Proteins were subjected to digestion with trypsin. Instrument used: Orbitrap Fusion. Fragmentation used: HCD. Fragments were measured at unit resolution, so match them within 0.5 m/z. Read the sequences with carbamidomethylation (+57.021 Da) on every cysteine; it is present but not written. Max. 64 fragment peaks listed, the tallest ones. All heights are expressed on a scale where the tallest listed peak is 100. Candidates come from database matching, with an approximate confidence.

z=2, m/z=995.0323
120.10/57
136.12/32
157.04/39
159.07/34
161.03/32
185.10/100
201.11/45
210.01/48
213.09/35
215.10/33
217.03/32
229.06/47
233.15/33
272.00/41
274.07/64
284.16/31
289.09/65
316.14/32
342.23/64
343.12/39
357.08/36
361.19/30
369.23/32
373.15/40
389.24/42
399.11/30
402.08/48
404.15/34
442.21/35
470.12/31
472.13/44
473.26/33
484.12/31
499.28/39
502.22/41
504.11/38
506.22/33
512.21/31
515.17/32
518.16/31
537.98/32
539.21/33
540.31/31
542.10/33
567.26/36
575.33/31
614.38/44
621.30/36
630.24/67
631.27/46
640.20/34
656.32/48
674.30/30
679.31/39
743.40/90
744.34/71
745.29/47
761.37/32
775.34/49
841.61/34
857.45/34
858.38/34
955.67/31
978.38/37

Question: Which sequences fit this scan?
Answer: DIICQIISSTITGDVVLAA, probability 99%

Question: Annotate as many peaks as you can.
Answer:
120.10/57 ?
136.12/32 ?
157.04/39 ?
159.07/34 ?
161.03/32 y2
185.10/100 ?
201.11/45 a2
210.01/48 ?
213.09/35 ?
215.10/33 ?
217.03/32 ?
229.06/47 b2
233.15/33 ?
272.00/41 ?
274.07/64 y3
284.16/31 ?
289.09/65 ?
316.14/32 ?
342.23/64 b3
343.12/39 ?
357.08/36 ?
361.19/30 ?
369.23/32 ?
373.15/40 y4
389.24/42 ?
399.11/30 ?
402.08/48 ?
404.15/34 ?
442.21/35 ?
470.12/31 ?
472.13/44 y5
473.26/33 ?
484.12/31 b4-H2O
499.28/39 ?
502.22/41 b4
504.11/38 ?
506.22/33 ?
512.21/31 ?
515.17/32 ?
518.16/31 ?
537.98/32 ?
539.21/33 ?
540.31/31 ?
542.10/33 ?
567.26/36 ?
575.33/31 ?
614.38/44 ?
621.30/36 ?
630.24/67 b5
631.27/46 ?
640.20/34 ?
656.32/48 ?
674.30/30 ?
679.31/39 ?
743.40/90 b6
744.34/71 ?
745.29/47 ?
761.37/32 ?
775.34/49 ?
841.61/34 ?
857.45/34 ?
858.38/34 y9
955.67/31 ?
978.38/37 ?

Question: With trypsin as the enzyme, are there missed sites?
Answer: None were missed.

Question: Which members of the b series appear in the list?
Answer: b2, b3, b4, b5 and b6.

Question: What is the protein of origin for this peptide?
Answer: Large ribosomal subunit protein uL18 (RPL5, P26321), residues 59 to 77.